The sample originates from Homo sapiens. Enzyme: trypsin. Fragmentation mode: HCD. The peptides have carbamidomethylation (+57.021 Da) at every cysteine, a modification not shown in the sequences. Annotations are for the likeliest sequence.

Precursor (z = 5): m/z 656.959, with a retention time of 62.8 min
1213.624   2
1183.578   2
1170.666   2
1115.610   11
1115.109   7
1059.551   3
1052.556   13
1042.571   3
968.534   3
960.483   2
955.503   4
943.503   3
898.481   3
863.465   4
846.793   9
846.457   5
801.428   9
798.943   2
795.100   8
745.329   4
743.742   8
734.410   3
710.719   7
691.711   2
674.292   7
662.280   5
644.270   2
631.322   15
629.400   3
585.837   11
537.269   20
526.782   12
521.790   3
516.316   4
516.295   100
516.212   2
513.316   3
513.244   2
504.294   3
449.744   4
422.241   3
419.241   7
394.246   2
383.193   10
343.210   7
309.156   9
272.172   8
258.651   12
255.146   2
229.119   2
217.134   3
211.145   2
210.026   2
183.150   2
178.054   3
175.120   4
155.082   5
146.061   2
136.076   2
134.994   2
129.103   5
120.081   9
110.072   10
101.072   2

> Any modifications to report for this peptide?
No.

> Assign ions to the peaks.
175.120 [y1], 272.172 [y2], 419.241 [y3], 516.295 [y4], 258.651 [y4^2], 631.322 [y5], 801.428 [y7], 898.481 [y8], 449.744 [y8^2], 955.503 [y9], 1052.556 [y10], 526.782 [y10^2], 513.316 [b4], 943.503 [b8], 1042.571 [b9], 521.790 [b9^2], 1170.666 [b10], 585.837 [b10^2], 798.943 [b14^2], 863.465 [b15^2], 968.534 [b17^2], 691.711 [b18^3], 710.719 [b19^3], 1115.109 [b20^2], 743.742 [b20^3], 795.100 [b22^3], 846.457 [b24^3], 255.146 [y2-NH3], 155.082 [internal-PG], 183.150 [internal-PL-CO], 211.145 [internal-PL], 229.119 [internal-EV], 309.156 [internal-PGPG], 383.193 [internal-PGLD], 422.241 [internal-PGPGL], 504.294 [internal-PLHGV], 537.269 [internal-PGPGLD], 110.072 [immonium H], 120.081 [immonium F], 846.793 [b24^3 isotope], 1115.610 [b20^2 isotope]

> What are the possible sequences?
DRLKPGFEVKPSELEPLHGVPGPGLDPFPR
Confidence: 99%
Other candidates: n/a

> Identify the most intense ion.
Assignment for m/z 516.295: y4, i.e. the last 4 residues (PFPR), charge 1+.

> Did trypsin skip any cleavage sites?
Number missed: 1, directly after R2.